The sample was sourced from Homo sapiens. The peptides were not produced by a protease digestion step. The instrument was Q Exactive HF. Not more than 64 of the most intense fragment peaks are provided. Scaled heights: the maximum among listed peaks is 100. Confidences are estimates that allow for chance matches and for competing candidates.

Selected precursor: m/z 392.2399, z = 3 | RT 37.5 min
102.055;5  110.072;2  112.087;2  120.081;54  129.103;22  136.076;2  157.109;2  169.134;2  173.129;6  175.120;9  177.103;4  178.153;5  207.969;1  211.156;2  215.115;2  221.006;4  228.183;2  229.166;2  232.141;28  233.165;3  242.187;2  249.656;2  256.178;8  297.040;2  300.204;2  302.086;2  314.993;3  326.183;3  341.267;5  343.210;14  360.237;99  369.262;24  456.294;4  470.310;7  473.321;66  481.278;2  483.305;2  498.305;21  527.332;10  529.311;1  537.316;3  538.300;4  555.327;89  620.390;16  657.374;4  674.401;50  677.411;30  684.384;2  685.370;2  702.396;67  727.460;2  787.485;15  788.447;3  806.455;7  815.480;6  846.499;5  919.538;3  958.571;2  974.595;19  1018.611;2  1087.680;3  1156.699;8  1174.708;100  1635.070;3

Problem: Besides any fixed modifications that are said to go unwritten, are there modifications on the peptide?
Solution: The answer is no.

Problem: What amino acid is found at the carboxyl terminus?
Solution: Arginine, symbol R.

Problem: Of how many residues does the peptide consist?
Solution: Peptide length = 10 residues.

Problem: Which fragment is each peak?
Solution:
* 175.120 = y1 +R
* 232.141 = y2 +G
* 360.237 = y3 +K
* 473.321 = y4 +I
* 620.390 = y5 +F
* 677.411 = y6 +G
* 806.455 = y7 +E
* 919.538 = y8 +L
* 1018.611 = y9 +V
* 256.178 = b2 +RV
* 369.262 = b3 +L
* 498.305 = b4 +E
* 249.656 = b4++
* 555.327 = b5 +G
* 702.396 = b6 +F
* 815.480 = b7 +I
* 157.109 = y1-H2O
* 215.115 = y2-NH3
* 343.210 = y3-NH3
* 456.294 = y4-NH3
* 788.447 = y7-H2O
* 481.278 = b4-NH3
* 537.316 = b5-H2O
* 538.300 = b5-NH3
* 684.384 = b6-H2O
* 685.370 = b6-NH3
* 228.183 = a2
* 341.267 = a3
* 470.310 = a4
* 527.332 = a5
* 674.401 = a6
* 787.485 = a7
* 1174.708 = parent
* 242.187 = internal-IK
* 102.055 = imm E
* 112.087 = imm R-NH3
* 120.081 = imm F

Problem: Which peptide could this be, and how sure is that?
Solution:
* RVLEGFIKGR - very strong

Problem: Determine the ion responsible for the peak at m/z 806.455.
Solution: Peak m/z 806.455 -> y7: the last 7 residues (EGFIKGR), charge 1+.

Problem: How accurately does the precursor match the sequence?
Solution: The error is -0.3 ppm relative to the theoretical m/z of 392.2400.

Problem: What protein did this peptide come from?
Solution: Protein disulfide isomerase CRELD1 (CRELD1, Q96HD1), residues 411 to 420.